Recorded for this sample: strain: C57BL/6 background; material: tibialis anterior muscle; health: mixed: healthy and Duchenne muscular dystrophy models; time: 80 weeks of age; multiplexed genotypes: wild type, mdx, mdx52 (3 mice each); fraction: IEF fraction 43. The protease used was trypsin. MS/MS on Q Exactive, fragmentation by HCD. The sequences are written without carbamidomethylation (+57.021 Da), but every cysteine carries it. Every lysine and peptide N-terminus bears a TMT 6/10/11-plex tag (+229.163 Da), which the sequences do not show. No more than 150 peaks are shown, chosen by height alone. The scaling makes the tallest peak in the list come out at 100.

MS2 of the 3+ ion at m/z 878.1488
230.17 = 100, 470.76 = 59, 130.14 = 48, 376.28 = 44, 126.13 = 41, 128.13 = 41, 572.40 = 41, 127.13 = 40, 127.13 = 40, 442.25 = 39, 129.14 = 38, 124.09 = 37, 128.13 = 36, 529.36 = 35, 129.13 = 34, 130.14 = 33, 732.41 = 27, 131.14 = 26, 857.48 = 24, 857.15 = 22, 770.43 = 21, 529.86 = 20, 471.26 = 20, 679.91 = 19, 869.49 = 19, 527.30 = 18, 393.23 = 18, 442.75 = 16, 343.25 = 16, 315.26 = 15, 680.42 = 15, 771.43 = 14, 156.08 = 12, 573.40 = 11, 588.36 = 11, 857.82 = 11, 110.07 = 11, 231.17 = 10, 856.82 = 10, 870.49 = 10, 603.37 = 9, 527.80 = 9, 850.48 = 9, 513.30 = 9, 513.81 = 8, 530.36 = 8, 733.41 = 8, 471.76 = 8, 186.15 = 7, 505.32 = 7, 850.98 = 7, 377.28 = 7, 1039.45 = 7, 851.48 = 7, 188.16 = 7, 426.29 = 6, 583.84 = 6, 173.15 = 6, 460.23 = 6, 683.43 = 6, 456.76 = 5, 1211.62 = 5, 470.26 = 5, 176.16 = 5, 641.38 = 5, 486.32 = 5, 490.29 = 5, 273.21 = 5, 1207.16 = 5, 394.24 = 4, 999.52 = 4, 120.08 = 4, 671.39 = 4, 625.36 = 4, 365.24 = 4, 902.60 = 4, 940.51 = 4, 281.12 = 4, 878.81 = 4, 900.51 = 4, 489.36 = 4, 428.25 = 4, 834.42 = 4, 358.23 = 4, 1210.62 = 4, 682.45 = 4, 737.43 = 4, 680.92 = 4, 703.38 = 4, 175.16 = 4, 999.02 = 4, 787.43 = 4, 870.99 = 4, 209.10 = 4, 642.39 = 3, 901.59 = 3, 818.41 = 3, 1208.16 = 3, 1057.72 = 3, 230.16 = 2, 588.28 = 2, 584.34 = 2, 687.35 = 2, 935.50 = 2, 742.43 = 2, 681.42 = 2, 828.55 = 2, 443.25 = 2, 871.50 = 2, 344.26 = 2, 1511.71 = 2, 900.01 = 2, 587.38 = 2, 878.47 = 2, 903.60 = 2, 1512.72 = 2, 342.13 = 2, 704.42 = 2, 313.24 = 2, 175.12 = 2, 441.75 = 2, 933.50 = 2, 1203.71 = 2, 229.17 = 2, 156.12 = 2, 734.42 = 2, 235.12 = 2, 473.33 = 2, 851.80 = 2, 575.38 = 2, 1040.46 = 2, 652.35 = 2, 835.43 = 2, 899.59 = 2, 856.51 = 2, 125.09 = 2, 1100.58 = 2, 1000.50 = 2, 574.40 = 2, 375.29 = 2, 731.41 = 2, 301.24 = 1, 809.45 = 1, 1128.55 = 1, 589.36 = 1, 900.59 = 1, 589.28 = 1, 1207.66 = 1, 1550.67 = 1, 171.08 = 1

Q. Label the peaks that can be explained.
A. {"376.28": "y1+", "572.40": "y3+", "1057.72": "y5+", "529.36": "y5++", "679.91": "y7++", "737.43": "y8++", "850.48": "y10++", "900.01": "y11++", "343.25": "b1+", "490.29": "b2+", "834.42": "b5+", "933.50": "b6+", "682.45": "y4-H2O+", "683.43": "y4-NH3+", "426.29": "b2-CH4SO+", "641.38": "b4-CH4SO+", "770.43": "b5-CH4SO+", "869.49": "b6-CH4SO+", "1210.62": "b9-CH4SO+", "315.26": "a1+", "856.82": "precursor-CH4SO+++", "342.13": "int(PED)", "787.43": "int(WDKQ)", "1000.50": "int(PEDWDK)", "230.17": "tag ion", "126.13": "tag reporter", "127.13": "tag reporter", "127.13": "tag reporter", "128.13": "tag reporter", "128.13": "tag reporter", "129.13": "tag reporter", "129.14": "tag reporter", "130.14": "tag reporter", "130.14": "tag reporter", "131.14": "tag reporter", "231.17": "tag ion 13C", "344.26": "b1+ 13C", "377.28": "y1+ 13C", "529.86": "y5++ 13C", "530.36": "y5++ 13C2", "573.40": "y3+ 13C", "574.40": "y3+ 13C2", "642.39": "b4-CH4SO+ 13C", "680.42": "y7++ 13C", "680.92": "y7++ 13C2", "681.42": "y7++ 13C3", "771.43": "b5-CH4SO+ 13C", "835.43": "b5+ 13C", "850.98": "y10++ 13C", "851.48": "y10++ 13C2", "857.15": "precursor-CH4SO+++ 13C", "857.48": "precursor-CH4SO+++ 13C2", "857.82": "precursor-CH4SO+++ 13C3", "870.49": "b6-CH4SO+ 13C", "871.50": "b6-CH4SO+ 13C2", "900.51": "y11++ 13C", "1211.62": "b9-CH4SO+ 13C"}

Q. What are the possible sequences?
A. LM(+15.99)SQEVPEDWDKQPVK (high)

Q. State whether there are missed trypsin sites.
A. Number missed: 1, directly after K12.

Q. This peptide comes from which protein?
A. Protein disulfide-isomerase (P4hb, P09103), residues 357 to 372.

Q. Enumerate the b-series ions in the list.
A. b1, b2, b5 and b6.

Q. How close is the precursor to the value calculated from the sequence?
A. The calculated value is m/z 878.1468, and the resulting error is +2.2 ppm.